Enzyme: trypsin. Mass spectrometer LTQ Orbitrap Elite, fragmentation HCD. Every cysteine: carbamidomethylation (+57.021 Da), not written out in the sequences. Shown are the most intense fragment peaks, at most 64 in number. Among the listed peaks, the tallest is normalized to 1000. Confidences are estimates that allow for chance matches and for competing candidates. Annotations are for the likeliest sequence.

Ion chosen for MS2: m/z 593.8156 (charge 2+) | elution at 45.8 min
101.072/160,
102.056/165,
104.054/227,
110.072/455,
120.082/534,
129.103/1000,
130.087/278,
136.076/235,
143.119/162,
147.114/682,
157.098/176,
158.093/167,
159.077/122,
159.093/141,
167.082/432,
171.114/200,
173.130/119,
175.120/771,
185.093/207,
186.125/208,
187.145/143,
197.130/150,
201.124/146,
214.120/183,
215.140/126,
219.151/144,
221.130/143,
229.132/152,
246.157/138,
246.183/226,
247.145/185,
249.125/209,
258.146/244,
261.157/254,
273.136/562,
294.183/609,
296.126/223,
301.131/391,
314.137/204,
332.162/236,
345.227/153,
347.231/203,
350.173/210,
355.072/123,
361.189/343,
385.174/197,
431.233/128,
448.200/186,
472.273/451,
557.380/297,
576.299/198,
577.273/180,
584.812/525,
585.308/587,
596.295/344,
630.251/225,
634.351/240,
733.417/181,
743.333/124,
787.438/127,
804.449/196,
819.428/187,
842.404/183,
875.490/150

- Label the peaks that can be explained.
  y1	175.120
y2	246.157
y3	345.227
y5	557.380
y7	787.438
y8++	472.273
b5	630.251
b6	743.333
b7	842.404
y1-NH3	158.093
y2-NH3	229.132
a1	101.072
parent-H2O++	584.812
parent-NH3++	585.308

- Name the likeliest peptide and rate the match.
  QDRDDLVVAR
Est. probability: 99%
Close rivals: none close

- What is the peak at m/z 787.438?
  Peak m/z 787.438 -> y7: the last 7 residues (DDLVVAR), charge 1+.

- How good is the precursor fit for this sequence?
  Referenced to the computed m/z of 593.8124, the error is +5.4 ppm.